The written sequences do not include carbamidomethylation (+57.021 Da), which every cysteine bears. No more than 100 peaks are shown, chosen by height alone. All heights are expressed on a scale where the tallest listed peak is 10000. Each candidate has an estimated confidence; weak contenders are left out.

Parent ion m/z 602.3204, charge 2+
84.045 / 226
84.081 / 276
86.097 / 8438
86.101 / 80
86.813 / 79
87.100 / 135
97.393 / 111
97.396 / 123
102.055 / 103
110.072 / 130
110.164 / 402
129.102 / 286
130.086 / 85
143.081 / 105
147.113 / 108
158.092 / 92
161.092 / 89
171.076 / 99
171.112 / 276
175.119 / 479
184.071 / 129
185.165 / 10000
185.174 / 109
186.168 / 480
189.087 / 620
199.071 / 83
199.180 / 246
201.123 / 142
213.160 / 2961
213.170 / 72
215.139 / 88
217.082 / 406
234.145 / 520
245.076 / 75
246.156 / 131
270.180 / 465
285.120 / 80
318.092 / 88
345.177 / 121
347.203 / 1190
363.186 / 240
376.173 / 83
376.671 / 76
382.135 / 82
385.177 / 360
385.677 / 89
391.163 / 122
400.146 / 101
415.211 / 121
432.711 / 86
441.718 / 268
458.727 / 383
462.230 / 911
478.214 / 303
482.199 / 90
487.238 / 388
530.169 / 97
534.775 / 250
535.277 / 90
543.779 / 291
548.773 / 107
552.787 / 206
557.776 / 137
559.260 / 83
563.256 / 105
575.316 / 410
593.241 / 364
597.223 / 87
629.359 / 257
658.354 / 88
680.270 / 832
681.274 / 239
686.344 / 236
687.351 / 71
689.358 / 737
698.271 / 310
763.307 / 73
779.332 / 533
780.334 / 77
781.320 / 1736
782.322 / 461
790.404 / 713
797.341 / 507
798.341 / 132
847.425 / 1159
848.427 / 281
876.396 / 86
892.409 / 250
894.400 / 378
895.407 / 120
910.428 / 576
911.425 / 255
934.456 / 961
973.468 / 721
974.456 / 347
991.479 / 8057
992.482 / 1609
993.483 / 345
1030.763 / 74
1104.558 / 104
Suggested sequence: VIGSGTNLDTAR
Certainty: firm, 99%
Modifications: none
Theoretical neutral mass: 1202.6255 Da
Precursor error: +0.6 ppm
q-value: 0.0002
Precursor neutral mass: 1202.626 Da
Marked peaks: 86.097 -> Imm-L/I, 87.100 -> Imm-L/I iso1, 158.092 -> y1-NH3, 171.112 -> int. IG, 175.119 -> y1, 185.165 -> a2, 186.168 -> a2 iso1, 213.160 -> b2, 246.156 -> y2, 270.180 -> b3, 347.203 -> y3, 415.211 -> y8-H2O 2+, 458.727 -> y9-H2O 2+, 462.230 -> y4, 487.238 -> y10-H2O 2+, 543.779 -> y11-H2O 2+, 552.787 -> y11 2+, 575.316 -> y5, 689.358 -> y6, 790.404 -> y7, 847.425 -> y8, 848.427 -> y8 iso1, 934.456 -> y9, 973.468 -> y10-H2O, 974.456 -> y10-NH3, 991.479 -> y10, 992.482 -> y10 iso1, 993.483 -> y10 iso2, 1104.558 -> y11
Probable second peptide in the scan: SEDQHTVLITSDDESK [z=3] - 147.113 -> y1, 217.082 -> b2, 234.145 -> y2, 363.186 -> y3, 478.214 -> y4, 593.241 -> y5, 597.223 -> b5, 680.270 -> y6, 698.271 -> b6, 781.320 -> y7, 797.341 -> b7, 894.400 -> y8, 910.428 -> b8

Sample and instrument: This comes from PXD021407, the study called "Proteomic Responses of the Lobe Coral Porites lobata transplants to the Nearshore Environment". The sample was obtained from Porites lobata. The sample: material: coral fragment; extract: host S9 post-mitochondrial protein fraction, tryptic digest. Proteolysis was carried out with trypsin. The measurements used Q Exactive as the mass spectrometer and HCD for fragmentation.